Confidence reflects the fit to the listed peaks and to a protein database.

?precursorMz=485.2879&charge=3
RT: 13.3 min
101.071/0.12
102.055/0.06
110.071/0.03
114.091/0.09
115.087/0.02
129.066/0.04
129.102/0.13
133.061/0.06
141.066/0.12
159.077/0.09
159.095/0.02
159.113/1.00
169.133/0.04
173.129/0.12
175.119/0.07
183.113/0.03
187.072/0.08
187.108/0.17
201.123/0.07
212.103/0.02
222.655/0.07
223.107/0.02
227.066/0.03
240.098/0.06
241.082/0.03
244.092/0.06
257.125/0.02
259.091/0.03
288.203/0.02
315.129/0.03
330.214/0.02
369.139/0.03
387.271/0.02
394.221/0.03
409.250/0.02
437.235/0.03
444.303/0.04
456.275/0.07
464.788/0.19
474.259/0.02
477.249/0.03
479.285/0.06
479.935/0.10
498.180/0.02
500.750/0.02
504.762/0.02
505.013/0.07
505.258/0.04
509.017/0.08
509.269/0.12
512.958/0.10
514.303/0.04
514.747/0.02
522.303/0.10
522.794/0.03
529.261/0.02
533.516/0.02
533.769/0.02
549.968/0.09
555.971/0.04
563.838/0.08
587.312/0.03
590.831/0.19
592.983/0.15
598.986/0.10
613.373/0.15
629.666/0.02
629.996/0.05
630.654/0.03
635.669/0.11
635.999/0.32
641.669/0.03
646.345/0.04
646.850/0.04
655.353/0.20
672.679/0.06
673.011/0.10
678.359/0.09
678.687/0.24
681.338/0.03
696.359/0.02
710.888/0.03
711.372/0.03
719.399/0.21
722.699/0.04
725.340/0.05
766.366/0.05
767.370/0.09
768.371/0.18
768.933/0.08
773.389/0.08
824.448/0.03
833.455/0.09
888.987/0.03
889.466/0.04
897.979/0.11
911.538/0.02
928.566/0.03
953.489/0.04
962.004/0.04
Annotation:
mz,ion
102.055,a1
175.119,y1
201.123,a2
288.203,y2
330.214,y6^2+
387.271,y3
409.250,y11^3+
479.285,precursor-H2O^3+
514.303,y9^2+
563.838,y10^2+
613.373,y11^2+
Potential peptides:
  EVVVRPDGSKVIR 90%
Modified residues: none | Molecular formula: C63H112N20O19 | Calculated monoisotopic mass: 1452.8413 Da | Explained intensity: 8% | Protein match: AsmA-like C-terminal domain-containing protein (Amuc_1639, B2UM15) | Position in protein: 17-29 | Residues the ladder does not order: E1-V2, R5-D7, G8-K10

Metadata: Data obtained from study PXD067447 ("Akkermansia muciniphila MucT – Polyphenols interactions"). Derived from Akkermansia muciniphila ATCC BAA-835. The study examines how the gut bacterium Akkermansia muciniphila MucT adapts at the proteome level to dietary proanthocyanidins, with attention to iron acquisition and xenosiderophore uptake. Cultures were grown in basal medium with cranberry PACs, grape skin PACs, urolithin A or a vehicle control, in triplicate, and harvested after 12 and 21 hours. Recorded for this sample: strain: MucT (ATCC BAA-835); material: cells; medium: basal medium; treatment: vehicle control; time: 12 h. Enzyme used for proteolysis: trypsin. These are HCD spectra acquired on Orbitrap Exploris 480.